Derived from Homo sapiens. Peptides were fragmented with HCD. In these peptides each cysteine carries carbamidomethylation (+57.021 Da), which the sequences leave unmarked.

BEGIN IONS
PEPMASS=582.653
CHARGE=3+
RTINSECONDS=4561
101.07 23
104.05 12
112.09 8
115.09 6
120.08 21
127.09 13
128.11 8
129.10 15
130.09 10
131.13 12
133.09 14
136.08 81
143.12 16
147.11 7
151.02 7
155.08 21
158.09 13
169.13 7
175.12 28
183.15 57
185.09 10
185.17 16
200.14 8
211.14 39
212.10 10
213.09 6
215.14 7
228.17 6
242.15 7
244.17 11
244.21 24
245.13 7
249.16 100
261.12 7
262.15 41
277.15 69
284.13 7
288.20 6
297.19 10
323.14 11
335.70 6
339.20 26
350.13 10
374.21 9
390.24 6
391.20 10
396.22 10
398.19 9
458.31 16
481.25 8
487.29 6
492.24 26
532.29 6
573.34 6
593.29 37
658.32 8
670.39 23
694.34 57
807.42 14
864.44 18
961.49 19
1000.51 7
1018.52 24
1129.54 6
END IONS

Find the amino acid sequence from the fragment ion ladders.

Precursor (3+) at m/z 582.653: neutral mass 1744.937 Da.

Here is the y series, read from the C-terminus and starting from water plus a proton (19.018):
y1 175.12: +156.10 = R
y2 262.15: +87.03 = S
y3 391.20: +129.05 = E
y4 492.24: +101.04 = T
y5 593.29: +101.05 = T
y6 694.34: +101.05 = T
y7 807.42: +113.08 = L/I
y8 864.44: +57.02 = G
y9 961.49: +97.05 = P
y10 1018.52: +57.03 = G
MH+ - last y ion: 727.42 = a gap, not read here

The b series goes from the N-terminus, and its starting value is a proton (1.007):
b2 277.15: +276.14 = a gap (could be L/I + Y, in either order)
b3 390.24: +113.09 = L/I
b4 487.29: +97.05 = P

The complement of y 1018.52 lies 241.14 from b 487.29: a gap (could be L/I + Q, in either order)

That gives [gap 276.14]LP[gap 241.14]GPGLTTTESR; these steps do not settle the rest. Read L as L or I.

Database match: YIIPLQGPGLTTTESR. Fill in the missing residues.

Gap 276.14 -> YI (276.147)
Gap 241.14 -> LQ (241.143)
The whole peptide comes to 1744.936 Da, against 1744.937 measured.

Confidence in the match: almost certain
Ion assignments: 175.12 [y1] | 262.15 [y2] | 391.20 [y3] | 492.24 [y4] | 593.29 [y5] | 694.34 [y6] | 807.42 [y7] | 864.44 [y8] | 961.49 [y9] | 481.25 [y9^2] | 1018.52 [y10] | 277.15 [b2] | 390.24 [b3] | 487.29 [b4] | 158.09 [y1-17] | 245.13 [y2-17] | 1000.51 [y10-18] | 1129.54 [y11-17] | 249.16 [a2] | 127.09 [internal GP-28] | 155.08 [internal GP] | 183.15 [internal IP-28] | 211.14 [internal IP] | 212.10 [internal GPG] | 215.14 [internal LT] | 242.15 [internal LQ] | 339.20 [internal PLQ] | 396.22 [internal PLQG] | 101.07 [Imm-Q] | 112.09 [Imm-R-17] | 136.08 [Imm-Y]